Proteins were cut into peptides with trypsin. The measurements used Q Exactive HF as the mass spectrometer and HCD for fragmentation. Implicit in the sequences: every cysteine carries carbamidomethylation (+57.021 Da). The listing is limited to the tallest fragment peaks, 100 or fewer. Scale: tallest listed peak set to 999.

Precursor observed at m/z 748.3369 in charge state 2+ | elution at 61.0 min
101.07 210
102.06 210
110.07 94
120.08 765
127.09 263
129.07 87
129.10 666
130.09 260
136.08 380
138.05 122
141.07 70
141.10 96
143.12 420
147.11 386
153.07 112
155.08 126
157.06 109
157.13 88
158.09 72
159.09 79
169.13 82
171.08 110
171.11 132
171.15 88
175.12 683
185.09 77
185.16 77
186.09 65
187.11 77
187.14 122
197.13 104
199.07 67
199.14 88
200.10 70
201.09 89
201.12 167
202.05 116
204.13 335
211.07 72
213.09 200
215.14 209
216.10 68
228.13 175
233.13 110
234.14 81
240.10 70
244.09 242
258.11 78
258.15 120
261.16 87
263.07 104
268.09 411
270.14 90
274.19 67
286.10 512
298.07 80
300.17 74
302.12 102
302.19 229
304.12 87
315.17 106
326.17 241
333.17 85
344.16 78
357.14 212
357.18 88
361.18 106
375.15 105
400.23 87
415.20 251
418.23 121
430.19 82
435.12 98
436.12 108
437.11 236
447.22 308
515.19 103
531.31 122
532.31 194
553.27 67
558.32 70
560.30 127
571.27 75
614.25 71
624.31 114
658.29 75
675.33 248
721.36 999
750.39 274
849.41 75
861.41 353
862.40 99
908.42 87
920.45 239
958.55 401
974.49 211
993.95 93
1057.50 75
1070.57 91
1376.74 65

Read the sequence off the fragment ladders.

The precursor, m/z 748.3369 with charge state 2+, has neutral mass 1494.659 Da.

The y-ion series, read from the C-terminus, with a start of 19.018 (water plus a proton):
y1 147.11: +128.09 = K
y2 204.13: +57.02 = G
y3 333.17: +129.04 = E
y4 447.22: +114.05 = N
y5 560.30: +113.08 = L/I
y6 675.33: +115.03 = D
y7 861.41: +186.08 = W
y8 974.49: +113.08 = L/I
Subtracting the last y ion from MH+: 521.18 = a stretch that the mass alone does not identify

From a start of one proton (1.007), the b ions read from the N-terminal end:
b ion 304.12: +303.11 = a stretch that the mass alone does not identify
b ion 375.15: +71.03 = A

Across the two ladders, b 375.15 to the complement of y 974.49: 147.03 = M(+15.99)

From these steps alone: [303.11]AM(ox)LWDLNEGK. L stands for leucine or isoleucine, which have the same mass.

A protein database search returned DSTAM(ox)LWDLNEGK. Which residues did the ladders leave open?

303.11: DST, 303.107 by calculation
Peptide mass: 1494.666 Da (calculated).

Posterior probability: 99%
Peak assignments: 129.10 (y1-H2O), 286.10 (b3-H2O), 147.11 (y1), 861.41 (y7), 204.13 (y2), 447.22 (y4), 130.09 (y1-NH3), 415.20 (internal LWD), 675.33 (y6), 357.14 (b4-H2O), 974.49 (y8), 102.06 (imm. E), 560.30 (y5), 315.17 (y3-H2O), 375.15 (b4), 304.12 (b3), 333.17 (y3), 430.19 (y4-NH3), 159.09 (imm. W), 187.11 (y2-NH3), 571.27 (b6-CH4SO), 658.29 (y6-NH3)